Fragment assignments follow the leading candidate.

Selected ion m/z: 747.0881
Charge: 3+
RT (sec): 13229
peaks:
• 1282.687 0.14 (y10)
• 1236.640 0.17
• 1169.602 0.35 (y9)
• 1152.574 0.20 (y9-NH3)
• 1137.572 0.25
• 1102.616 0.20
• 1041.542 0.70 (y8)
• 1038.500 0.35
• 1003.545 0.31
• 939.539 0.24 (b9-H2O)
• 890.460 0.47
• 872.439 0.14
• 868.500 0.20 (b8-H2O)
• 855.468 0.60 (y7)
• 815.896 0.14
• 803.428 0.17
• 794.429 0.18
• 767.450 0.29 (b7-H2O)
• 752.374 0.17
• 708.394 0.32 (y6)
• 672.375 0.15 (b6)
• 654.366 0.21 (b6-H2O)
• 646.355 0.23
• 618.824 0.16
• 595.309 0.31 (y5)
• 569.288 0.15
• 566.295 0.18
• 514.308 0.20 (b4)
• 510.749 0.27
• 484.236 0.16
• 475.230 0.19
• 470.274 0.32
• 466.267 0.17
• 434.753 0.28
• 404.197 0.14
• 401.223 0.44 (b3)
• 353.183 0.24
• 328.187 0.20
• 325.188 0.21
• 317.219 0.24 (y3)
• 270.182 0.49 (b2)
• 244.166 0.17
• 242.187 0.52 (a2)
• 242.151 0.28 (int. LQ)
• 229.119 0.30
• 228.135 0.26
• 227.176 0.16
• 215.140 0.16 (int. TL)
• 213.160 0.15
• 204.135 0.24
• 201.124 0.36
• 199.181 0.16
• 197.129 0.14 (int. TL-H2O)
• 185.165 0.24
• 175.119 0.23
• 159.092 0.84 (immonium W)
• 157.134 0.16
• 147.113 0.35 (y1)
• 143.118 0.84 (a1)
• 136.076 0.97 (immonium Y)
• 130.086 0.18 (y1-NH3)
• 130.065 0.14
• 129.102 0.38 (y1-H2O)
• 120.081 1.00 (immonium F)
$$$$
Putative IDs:
* (+57.02)-IVMIGTLTALQWFIYDAVK - 65%

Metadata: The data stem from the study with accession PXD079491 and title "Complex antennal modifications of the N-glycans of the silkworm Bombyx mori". The sample originates from Bombyx mori. Sample details: extract: HILIC glycopeptide enrichment, trypsin in-solution digest. Digested with trypsin. Instrument: Q Exactive HF (fragmentation by HCD).